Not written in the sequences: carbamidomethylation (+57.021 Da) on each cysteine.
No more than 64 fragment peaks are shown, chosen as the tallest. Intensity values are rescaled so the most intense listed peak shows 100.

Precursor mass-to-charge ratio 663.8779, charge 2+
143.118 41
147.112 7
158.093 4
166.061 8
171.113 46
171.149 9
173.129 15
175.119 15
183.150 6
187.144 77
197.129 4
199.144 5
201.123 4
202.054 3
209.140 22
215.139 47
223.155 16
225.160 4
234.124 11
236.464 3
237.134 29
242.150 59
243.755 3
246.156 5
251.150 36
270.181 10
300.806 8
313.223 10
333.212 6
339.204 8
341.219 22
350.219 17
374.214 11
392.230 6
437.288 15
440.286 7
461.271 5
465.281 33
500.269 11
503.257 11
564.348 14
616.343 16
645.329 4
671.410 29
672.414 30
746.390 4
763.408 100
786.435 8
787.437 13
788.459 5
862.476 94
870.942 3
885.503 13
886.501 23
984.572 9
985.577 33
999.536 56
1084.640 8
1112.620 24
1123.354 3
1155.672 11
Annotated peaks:
mz,ion
175.119,y(1) +R
246.156,y(2) +A
374.214,y(3) +Q
503.257,y(4) +E
616.343,y(5) +L
763.408,y(6) +F
862.476,y(7) +V
999.536,y(8) +H
500.269,y(8)++
1112.620,y(9) +L
215.139,b(2) +TI
465.281,b(4) +LH
564.348,b(5) +V
158.093,y(1)-NH3
197.129,b(2)-H2O
187.144,a(2)
437.288,a(4)
209.140,int HV-CO
223.155,int LH-CO
237.134,int HV
251.150,int LH
350.219,int LHV
Suggested sequence: TILHVFLEQAR
Est. probability: 0.99
Close rivals: nothing close
Mods: none
Chemical formula: C61H99N17O16
Intensity explained: 57%
Backbone bonds with an ion: 9 of 10
Source protein: Long-chain fatty acid transport protein 2 (Slc27a2, P97524)
Location: 54-64
Species: Rattus norvegicus
Measured neutral mass: 1325.741 Da

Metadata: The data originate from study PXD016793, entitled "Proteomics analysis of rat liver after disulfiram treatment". Organism: Rattus norvegicus. The sample: strain: Sprague-Dawley; material: liver; treatment: none (standard diet alone); dose: 0 mg/kg body weight; medium: standard diet; time: 12 weeks. Enzyme: trypsin. The measurements used Q Exactive as the mass spectrometer and HCD for fragmentation.